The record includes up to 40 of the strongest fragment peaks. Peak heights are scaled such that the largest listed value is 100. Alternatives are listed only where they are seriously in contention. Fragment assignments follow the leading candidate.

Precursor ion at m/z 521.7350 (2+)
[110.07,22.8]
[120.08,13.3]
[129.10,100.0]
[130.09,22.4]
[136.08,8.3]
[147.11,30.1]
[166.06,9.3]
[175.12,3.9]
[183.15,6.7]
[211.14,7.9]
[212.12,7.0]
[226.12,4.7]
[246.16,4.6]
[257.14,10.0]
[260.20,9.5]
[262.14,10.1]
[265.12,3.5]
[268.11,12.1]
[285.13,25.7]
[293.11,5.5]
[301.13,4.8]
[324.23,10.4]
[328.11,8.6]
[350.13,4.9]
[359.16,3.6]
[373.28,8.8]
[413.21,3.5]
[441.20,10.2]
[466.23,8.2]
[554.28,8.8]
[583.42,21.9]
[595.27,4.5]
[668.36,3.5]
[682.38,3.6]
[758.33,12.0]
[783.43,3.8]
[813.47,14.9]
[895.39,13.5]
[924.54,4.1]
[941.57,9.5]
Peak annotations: 147.11 [y(1)] | 262.14 [y(2)] | 466.23 [y(4)] | 595.27 [y(5)] | 758.33 [y(6)] | 895.39 [y(7)] | 285.13 [b(2)] | 129.10 [y(1)-18] | 130.09 [y(1)-17] | 257.14 [a(2)] | 350.13 [int. YEG] | 110.07 [Imm-H] | 120.08 [Imm-F] | 136.08 [Imm-Y]
Peptide call: FHYEGFDK, probability 0.99
Modifications: none; Bonds covered: 6 of 7; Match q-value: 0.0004; Observed mass: 1041.455 Da; Order taken from the database: G5-F6

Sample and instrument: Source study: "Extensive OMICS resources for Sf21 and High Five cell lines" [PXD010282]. The study covers Spodoptera frugiperda and Trichoplusia ni. Experimental condition: strain: Sf21; material: cells; extract: tryptic peptides, high pH reversed-phase prefractionated; method: MaxQuant Andromeda peak list, HCD FTMS. Proteolytic enzyme: trypsin. Peaks come from MaxQuant's processed lists, in which most multiply charged fragments are given as 1+.